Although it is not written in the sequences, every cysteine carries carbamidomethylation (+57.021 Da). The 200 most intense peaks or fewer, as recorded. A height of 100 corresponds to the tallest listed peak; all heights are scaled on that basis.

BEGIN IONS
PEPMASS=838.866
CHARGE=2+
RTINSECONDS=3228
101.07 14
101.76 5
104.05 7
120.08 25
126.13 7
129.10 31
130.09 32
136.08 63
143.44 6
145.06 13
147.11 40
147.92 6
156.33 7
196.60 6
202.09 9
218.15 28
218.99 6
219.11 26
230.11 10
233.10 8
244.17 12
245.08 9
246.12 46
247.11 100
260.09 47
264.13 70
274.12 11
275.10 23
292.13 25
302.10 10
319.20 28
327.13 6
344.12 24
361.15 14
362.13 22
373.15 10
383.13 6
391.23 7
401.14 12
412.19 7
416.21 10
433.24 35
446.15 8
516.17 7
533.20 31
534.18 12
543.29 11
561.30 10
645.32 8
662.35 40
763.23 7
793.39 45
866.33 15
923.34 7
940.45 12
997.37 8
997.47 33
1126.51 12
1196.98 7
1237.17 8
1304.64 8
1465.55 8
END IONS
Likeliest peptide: QYSGDEGFMTQNTAK
Assignment confidence: firm
Formula: C70H105N19O27S; Calculated monoisotopic mass: 1675.7148 Da; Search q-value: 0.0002; From protein: Unconventional myosin-Vb (Myo5b, P21271); Protein positions: 1532-1546; Neutral mass: 1675.717 Da; Order not shown by the fragments: Q1-Y2, S3-D5
Annotated peaks: y_1 (147.11), y_2 (218.15), y_3 (319.20), y_4 (433.24), y_5 (561.30), y_6 (662.35), y_7 (793.39), y_8 (940.45), y_9 (997.47), y_10 (1126.51), b_2 (292.13), y_1-H2O (129.10), y_1-NH3 (130.09), y_4-NH3 (416.21), y_5-H2O (543.29), y_6-NH3 (645.32), b_2-H2O (274.12), b_2-NH3 (275.10), b_3-H2O (361.15), b_3-NH3 (362.13), b_5-H2O (533.20), b_5-NH3 (534.18), b_8-H2O (866.33), b_9-H2O (997.37), a_1 (101.07), a_2 (264.13), internal SG (145.06), internal TQ (230.11), internal MT (233.10), internal DE (245.08), internal SGD (260.09), internal GDE (302.10), imm M (104.05), imm F (120.08), imm Y (136.08)

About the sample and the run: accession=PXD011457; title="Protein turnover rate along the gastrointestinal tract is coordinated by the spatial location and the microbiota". The sample material stems from Mus musculus. Experimental condition: fraction: SAX fraction pH 11. Proteolysis: trypsin. Fragmentation type: HCD.